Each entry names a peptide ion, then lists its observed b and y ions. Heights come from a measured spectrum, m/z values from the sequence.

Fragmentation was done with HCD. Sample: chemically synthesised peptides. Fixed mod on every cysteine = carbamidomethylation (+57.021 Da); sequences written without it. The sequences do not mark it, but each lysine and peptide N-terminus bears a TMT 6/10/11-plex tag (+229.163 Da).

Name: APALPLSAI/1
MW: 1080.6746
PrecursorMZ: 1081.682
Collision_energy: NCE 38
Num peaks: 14
132.102 20 y1
203.139 20 y2
290.171 50 y3
301.207 779 b1
398.260 170 b2
403.255 20 y4
469.297 999 b3
500.308 170 y5
582.381 579 b4
613.392 20 y6
679.434 30 b5
781.482 10 y8
792.518 40 b6
879.550 30 b7

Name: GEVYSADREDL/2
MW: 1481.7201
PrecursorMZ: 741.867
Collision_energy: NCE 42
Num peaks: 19
132.102 100 y1
247.129 100 y2
287.192 220 b1
376.171 20 y3
416.234 999 b2
515.303 779 b3
532.273 629 y4
554.285 200 b8(2+)
618.807 90 b9(2+)
647.299 50 y5
676.320 290 b10(2+)
678.366 549 b4
718.337 60 y6
765.398 370 b5
805.369 90 y7
836.435 120 b6
951.462 360 b7
1067.500 100 y9
1196.543 80 y10

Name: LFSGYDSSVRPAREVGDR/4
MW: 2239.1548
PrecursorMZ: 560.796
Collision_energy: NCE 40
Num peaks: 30
175.119 999 y1
290.146 20 y2
343.254 470 b1
347.167 110 y3
385.551 50 y10(3+)
414.562 30 y11(3+)
443.573 889 y12(3+)
446.236 160 y4
450.238 280 y8(2+)
481.915 20 y13(3+)
490.323 310 b2
555.276 40 y15(3+)
555.969 50 b13(3+)
575.278 130 y5
577.355 280 b3
584.287 60 y16(3+)
598.983 20 b14(3+)
633.310 140 y17(3+)
634.376 799 b4
664.855 30 y12(2+)
689.355 120 b17(3+)
722.369 10 y13(2+)
755.399 70 b12(2+)
797.440 130 b5
832.411 20 y15(2+)
875.927 40 y16(2+)
912.466 380 b6
949.461 30 y17(2+)
999.498 30 b7
1086.531 20 b8

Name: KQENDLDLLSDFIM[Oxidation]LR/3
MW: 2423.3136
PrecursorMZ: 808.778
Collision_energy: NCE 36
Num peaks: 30
175.119 160 y1
288.203 60 y2
294.218 40 b1(2+)
358.247 40 b2(2+)
422.768 130 b3(2+)
435.238 20 y3
479.790 80 b4(2+)
537.303 829 b5(2+)
548.323 20 y4
587.428 30 b1
593.845 110 b6(2+)
651.359 999 b7(2+)
695.391 80 y5
707.901 300 b8(2+)
715.487 10 b2
764.443 160 b9(2+)
807.959 30 b10(2+)
865.472 200 b11(2+)
897.450 100 y7
939.006 50 b12(2+)
958.572 10 b4
995.549 10 b13(2+)
1010.534 50 y8
1073.599 40 b5
1123.618 40 y9
1125.608 40 b15(2+)
1186.683 10 b6
1238.645 20 y10
1301.710 40 b7
1351.729 20 y11

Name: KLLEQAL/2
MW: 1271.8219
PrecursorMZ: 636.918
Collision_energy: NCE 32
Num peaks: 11
132.102 50 y1
203.139 50 y2
331.198 30 y3
471.823 480 b4(2+)
535.852 999 b5(2+)
571.371 799 b6(2+)
587.428 70 b1
700.512 30 b2
813.596 40 b3
942.639 60 b4
1070.697 10 b5

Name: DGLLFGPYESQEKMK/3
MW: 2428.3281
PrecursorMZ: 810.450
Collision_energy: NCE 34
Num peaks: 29
345.197 569 b1
376.276 549 y1
402.219 320 b2
432.791 490 y3(2+)
497.312 140 y4(2+)
507.316 300 y2
515.303 919 b3
561.341 90 y5(2+)
604.857 609 y6(2+)
628.387 999 b4
669.379 130 y7(2+)
750.910 40 y8(2+)
775.455 739 b5
799.437 549 y9(2+)
827.947 889 y10(2+)
832.477 519 b6
864.574 140 y3
901.482 599 y11(2+)
958.024 290 y12(2+)
962.017 120 b13(2+)
993.617 120 y4
1014.566 40 y13(2+)
1027.537 100 b14(2+)
1043.076 190 y14(2+)
1092.593 90 b8
1208.707 100 y6
1221.635 100 b9
1337.750 30 y7
1654.887 30 y10

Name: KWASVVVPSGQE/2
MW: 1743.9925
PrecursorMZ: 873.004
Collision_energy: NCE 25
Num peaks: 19
276.119 30 y2
333.140 30 y3
420.173 20 y4
517.225 999 y5
565.360 280 b6(2+)
587.428 30 b1
614.895 619 b7(2+)
616.294 130 y6
663.421 20 b8(2+)
706.937 40 b9(2+)
715.362 10 y7
735.448 20 b10(2+)
773.507 10 b2
799.477 80 b11(2+)
844.545 20 b3
931.577 20 b4
1030.645 60 b5
1129.713 130 b6
1228.782 350 b7

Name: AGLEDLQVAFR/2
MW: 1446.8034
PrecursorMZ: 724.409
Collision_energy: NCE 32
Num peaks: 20
175.119 290 y1
301.207 210 b1
322.187 50 y2
358.229 90 b2
393.224 70 y3
471.313 110 b3
492.293 50 y4
600.355 140 b4
620.352 40 y5
715.382 999 b5
733.436 779 y6
828.466 160 b6
848.462 130 y7
956.525 340 b7
977.505 110 y8
1055.593 160 b8
1090.589 50 y9
1126.631 170 b9
1147.611 270 y10
1273.699 110 b10

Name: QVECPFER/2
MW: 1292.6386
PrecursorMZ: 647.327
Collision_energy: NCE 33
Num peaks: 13
175.119 999 y1
304.162 50 y2
358.229 639 b1
451.230 20 y3
457.297 300 b2
548.283 170 y4
586.340 619 b3
708.313 420 y5
746.370 809 b4
837.356 220 y6
936.424 370 y7
990.492 180 b6
1119.534 310 b7